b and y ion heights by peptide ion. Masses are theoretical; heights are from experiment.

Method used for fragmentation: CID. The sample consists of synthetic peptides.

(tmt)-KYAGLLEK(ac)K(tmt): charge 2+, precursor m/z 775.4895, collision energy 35
325.197 | 10 (b4++)
358.265 | 40 (b1+)
376.276 | 999 (y1+)
394.758 | 10 (y4++)
438.281 | 80 (b6++)
451.300 | 80 (y5++)
479.810 | 10 (y6++)
502.803 | 40 (b7++)
515.329 | 40 (y7++)
521.328 | 240 (b2+)
546.381 | 759 (y2+)
587.855 | 519 (b8++)
592.366 | 250 (b3+)
596.861 | 70 (y8++)
649.387 | 160 (b4+)
675.424 | 539 (y3+)
762.471 | 350 (b5+)
788.508 | 270 (y4+)
875.555 | 470 (b6+)
901.592 | 170 (y5+)
958.613 | 360 (y6+)
1004.598 | 619 (b7+)
1029.651 | 529 (y7+)
1174.703 | 579 (b8+)
1192.714 | 180 (y8+)

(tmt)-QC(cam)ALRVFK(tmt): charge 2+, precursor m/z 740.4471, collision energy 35
358.229 | 279 (b1+)
376.276 | 999 (y1+)
429.745 | 162 (b5++)
446.303 | 29 (y5++)
479.279 | 103 (b6++)
481.821 | 103 (y6++)
518.259 | 220 (b2+)
523.344 | 485 (y2+)
552.813 | 367 (b7++)
561.836 | 543 (y7++)
589.297 | 323 (b3+)
622.413 | 411 (y3+)
702.381 | 500 (b4+)
778.514 | 250 (y4+)
858.482 | 220 (b5+)
891.598 | 118 (y5+)
957.550 | 191 (b6+)
962.635 | 250 (y6+)
1104.619 | 470 (b7+)
1122.666 | 705 (y7+)

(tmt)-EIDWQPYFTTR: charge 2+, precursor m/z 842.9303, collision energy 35
359.213 | 180 (b1+)
377.214 | 20 (y3+)
472.297 | 90 (b2+)
524.283 | 20 (y4+)
587.324 | 999 (b3+)
687.346 | 30 (y5+)
773.403 | 120 (b4+)
784.399 | 290 (y6+)
901.462 | 390 (b5+)
912.457 | 90 (y7+)
998.514 | 10 (b6+)
1098.537 | 969 (y8+)
1161.578 | 60 (b7+)
1213.564 | 130 (y9+)
1308.646 | 50 (b8+)
1326.648 | 120 (y10+)
1409.694 | 10 (b9+)
1510.742 | 20 (b10+)

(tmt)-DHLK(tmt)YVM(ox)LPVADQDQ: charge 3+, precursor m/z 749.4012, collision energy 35
262.103 | 68 (y2+)
345.197 | 45 (b1+)
390.162 | 45 (y3+)
476.803 | 68 (b4++)
482.256 | 45 (b2+)
505.189 | 45 (y4+)
558.334 | 182 (b5++)
576.226 | 136 (y5+)
595.340 | 68 (b3+)
607.869 | 318 (b6++)
675.294 | 45 (y6+)
681.386 | 454 (b7++)
737.928 | 681 (b8++)
772.347 | 272 (y7+)
786.455 | 159 (b9++)
826.432 | 45 (y12++)
835.989 | 999 (b10++)
871.507 | 681 (b11++)
885.431 | 114 (y8+)
929.021 | 704 (b12++)
951.503 | 91 (y14++)
952.598 | 45 (b4+)
993.050 | 613 (b13++)
1032.467 | 23 (y9+)
1050.564 | 772 (b14++)

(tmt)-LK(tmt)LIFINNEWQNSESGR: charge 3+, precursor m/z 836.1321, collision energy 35
319.172 | 100 (y3+)
343.254 | 50 (b1+)
350.760 | 160 (b2++)
389.178 | 10 (y7++)
407.302 | 290 (b3++)
448.215 | 50 (y4+)
463.844 | 719 (b4++)
482.218 | 20 (y8++)
535.247 | 100 (y5+)
537.378 | 769 (b5++)
546.739 | 30 (y9++)
593.920 | 460 (b6++)
603.760 | 30 (y10++)
649.290 | 260 (y6+)
650.941 | 699 (b7++)
660.782 | 20 (y11++)
700.512 | 120 (b2+)
707.963 | 340 (b8++)
717.324 | 40 (y12++)
772.484 | 999 (b9++)
777.349 | 260 (y7+)
790.858 | 50 (y13++)
813.596 | 80 (b3+)
865.524 | 120 (b10++)
926.680 | 120 (b4+)
929.553 | 320 (b11++)
963.428 | 420 (y8+)
986.575 | 130 (b12++)
1030.091 | 100 (b13++)
1073.749 | 130 (b5+)
1082.571 | 90 (y16++)
1092.470 | 110 (y9+)
1094.612 | 180 (b14++)
1138.128 | 130 (b15++)
1166.639 | 150 (b16++)
1186.833 | 80 (b6+)
1206.513 | 180 (y10+)
1300.876 | 60 (b7+)
1320.556 | 250 (y11+)
1414.919 | 20 (b8+)
1433.640 | 80 (y12+)
1543.961 | 20 (b9+)
1580.709 | 140 (y13+)
1693.793 | 20 (y14+)